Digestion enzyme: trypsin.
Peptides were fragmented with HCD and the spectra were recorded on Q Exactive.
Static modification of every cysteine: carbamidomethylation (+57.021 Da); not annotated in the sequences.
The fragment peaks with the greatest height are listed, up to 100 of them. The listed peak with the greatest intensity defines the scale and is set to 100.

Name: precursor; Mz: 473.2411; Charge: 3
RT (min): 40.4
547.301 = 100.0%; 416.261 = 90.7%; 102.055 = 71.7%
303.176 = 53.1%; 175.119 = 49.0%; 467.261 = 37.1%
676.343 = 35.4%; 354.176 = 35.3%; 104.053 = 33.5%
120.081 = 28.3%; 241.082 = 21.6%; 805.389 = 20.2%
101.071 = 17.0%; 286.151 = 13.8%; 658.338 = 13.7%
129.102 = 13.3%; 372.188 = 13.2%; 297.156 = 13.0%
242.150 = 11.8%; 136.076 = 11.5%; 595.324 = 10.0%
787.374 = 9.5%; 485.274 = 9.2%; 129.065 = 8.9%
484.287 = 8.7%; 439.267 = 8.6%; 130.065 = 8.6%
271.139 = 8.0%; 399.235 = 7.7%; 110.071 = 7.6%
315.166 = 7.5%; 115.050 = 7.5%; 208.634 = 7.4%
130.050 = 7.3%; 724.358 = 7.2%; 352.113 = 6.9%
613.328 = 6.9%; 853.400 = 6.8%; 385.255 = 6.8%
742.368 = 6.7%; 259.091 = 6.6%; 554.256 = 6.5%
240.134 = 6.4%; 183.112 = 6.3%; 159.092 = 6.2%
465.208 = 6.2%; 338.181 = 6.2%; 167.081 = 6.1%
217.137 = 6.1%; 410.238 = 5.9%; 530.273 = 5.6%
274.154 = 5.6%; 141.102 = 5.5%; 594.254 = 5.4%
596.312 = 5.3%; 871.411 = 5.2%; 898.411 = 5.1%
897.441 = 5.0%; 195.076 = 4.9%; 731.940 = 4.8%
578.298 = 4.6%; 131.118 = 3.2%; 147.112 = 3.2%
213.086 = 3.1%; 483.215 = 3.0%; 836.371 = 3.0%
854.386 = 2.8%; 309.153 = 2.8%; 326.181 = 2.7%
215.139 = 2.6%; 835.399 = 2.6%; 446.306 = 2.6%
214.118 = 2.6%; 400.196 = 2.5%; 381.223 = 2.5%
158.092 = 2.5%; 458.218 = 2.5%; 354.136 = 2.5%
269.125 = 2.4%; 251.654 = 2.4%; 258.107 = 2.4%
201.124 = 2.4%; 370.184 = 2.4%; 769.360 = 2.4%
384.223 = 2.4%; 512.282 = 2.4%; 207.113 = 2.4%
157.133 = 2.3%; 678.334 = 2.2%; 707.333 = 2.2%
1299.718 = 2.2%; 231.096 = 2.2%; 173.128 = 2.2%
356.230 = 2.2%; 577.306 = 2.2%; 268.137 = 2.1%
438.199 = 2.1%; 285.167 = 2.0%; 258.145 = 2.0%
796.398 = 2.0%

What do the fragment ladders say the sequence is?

The precursor at m/z 473.2411, charge 3+, has a neutral mass of 1416.701 Da.

y ladder (C-terminus first), start = water + proton (19.018):
y1 175.119: +156.101 = R
y2 303.176: +128.057 = Q
y3 416.261: +113.085 = L/I
y4 547.301: +131.040 = M
y5 676.343: +129.042 = E
y6 805.389: +129.046 = E
Taking the last y ion from MH+ leaves 612.32 = an unresolved gap

In the b series, reading runs from the N-terminus and begins at a proton (1.007):
b ion 372.188: +371.181 = an unresolved gap
b ion 485.274: +113.086 = L/I
b ion 613.328: +128.054 = Q
b ion 742.368: +129.040 = E
b ion 871.411: +129.043 = E

From these steps alone: [371.181]LQEEMLQR. Any L could be I.

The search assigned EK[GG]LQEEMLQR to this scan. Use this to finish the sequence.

- EK[GG]: calculated 371.180, observed 371.181
Whole peptide: calculated 1416.703 Da, measured 1416.701.

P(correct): 99%
What each peak is:
101.071: Imm-Q
102.055: a1+
104.053: Imm-M
158.092: y1-NH3+
175.119: y1+
208.634: y3++
231.096: int EE-CO
241.082: int EE-H2O
242.150: int LQ
258.107: int QE
259.091: int EE
274.154: y4++
285.167: y2-H2O+
286.151: y2-NH3+
303.176: y2+
354.176: b2-H2O+
356.230: int K[GG]L
372.188: b2+
399.235: y3-NH3+
416.261: y3+
458.218: y7-H2O++
467.261: b3-H2O+
484.287: int K[GG]LQ
485.274: b3+
530.273: y4-NH3+
547.301: y4+
595.324: b4-H2O+
613.328: b4+
658.338: y5-H2O+
676.343: y5+
724.358: b5-H2O+
742.368: b5+
787.374: y6-H2O+
805.389: y6+
853.400: b6-H2O+
854.386: b6-NH3+
871.411: b6+